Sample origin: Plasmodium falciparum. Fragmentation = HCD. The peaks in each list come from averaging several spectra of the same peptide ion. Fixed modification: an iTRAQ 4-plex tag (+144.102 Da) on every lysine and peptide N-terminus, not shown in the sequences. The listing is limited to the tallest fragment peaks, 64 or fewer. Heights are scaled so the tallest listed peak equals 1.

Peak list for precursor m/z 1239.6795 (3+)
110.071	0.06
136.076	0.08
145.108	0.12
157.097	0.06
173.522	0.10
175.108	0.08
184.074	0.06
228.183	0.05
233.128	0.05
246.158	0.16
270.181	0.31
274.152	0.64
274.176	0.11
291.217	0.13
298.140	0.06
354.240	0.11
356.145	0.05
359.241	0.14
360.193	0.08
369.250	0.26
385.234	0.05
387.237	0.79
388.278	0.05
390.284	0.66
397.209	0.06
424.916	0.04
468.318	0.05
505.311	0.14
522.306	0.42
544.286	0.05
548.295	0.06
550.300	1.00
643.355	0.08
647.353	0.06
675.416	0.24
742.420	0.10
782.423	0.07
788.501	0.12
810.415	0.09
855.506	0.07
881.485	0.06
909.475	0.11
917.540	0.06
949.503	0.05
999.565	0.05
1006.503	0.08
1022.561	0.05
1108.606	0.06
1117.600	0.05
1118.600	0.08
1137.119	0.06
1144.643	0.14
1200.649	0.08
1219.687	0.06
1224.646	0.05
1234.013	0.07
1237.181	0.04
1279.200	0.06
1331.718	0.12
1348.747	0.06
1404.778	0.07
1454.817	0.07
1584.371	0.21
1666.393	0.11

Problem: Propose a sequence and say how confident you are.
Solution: EIYPYVIQELRPTLNELGISTPEELGLDKV [confident, 99%]

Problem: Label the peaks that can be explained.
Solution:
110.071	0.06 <?>
136.076	0.08 <imm Y>
145.108	0.12 <whole tag>
157.097	0.06 <?>
173.522	0.10 <?>
175.108	0.08 <?>
184.074	0.06 <?>
228.183	0.05 <?>
233.128	0.05 <?>
246.158	0.16 <a1>
270.181	0.31 <?>
274.152	0.64 <b1>
274.176	0.11 <?>
291.217	0.13 <?>
298.140	0.06 <?>
354.240	0.11 <?>
356.145	0.05 <internal-PEE>
359.241	0.14 <a2>
360.193	0.08 <internal-PYV>
369.250	0.26 <?>
385.234	0.05 <?>
387.237	0.79 <b2>
388.278	0.05 <?>
390.284	0.66 <y2>
397.209	0.06 <?>
424.916	0.04 <?>
468.318	0.05 <?>
505.311	0.14 <y3>
522.306	0.42 <a3>
544.286	0.05 <?>
548.295	0.06 <?>
550.300	1.00 <b3>
643.355	0.08 <?>
647.353	0.06 <b4>
675.416	0.24 <y5>
742.420	0.10 <?>
782.423	0.07 <a5>
788.501	0.12 <y6>
810.415	0.09 <b5>
855.506	0.07 <?>
881.485	0.06 <?>
909.475	0.11 <?>
917.540	0.06 <y7>
949.503	0.05 <?>
999.565	0.05 <?>
1006.503	0.08 <?>
1022.561	0.05 <b7>
1108.606	0.06 <b17(2+)>
1117.600	0.05 <?>
1118.600	0.08 <?>
1137.119	0.06 <b18(2+)>
1144.643	0.14 <?>
1200.649	0.08 <?>
1219.687	0.06 <y21(2+)>
1224.646	0.05 <?>
1234.013	0.07 <precursor-17(3+)>
1237.181	0.04 <b20(2+)>
1279.200	0.06 <?>
1331.718	0.12 <y11>
1348.747	0.06 <?>
1404.778	0.07 <y24(2+)>
1454.817	0.07 <?>
1584.371	0.21 <y27(2+)>
1666.393	0.11 <?>

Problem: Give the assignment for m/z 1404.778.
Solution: m/z: 1404.778 | Ion: y24(2+) | Description: the last 24 residues (IQELRPTLNELGISTPEELGLDKV), charge 2+

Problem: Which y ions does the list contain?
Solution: y2, y3, y5, y6, y7, y11, y21, y24 and y27.

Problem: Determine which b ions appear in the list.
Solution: b1, b2, b3, b4, b5, b7, b17, b18 and b20.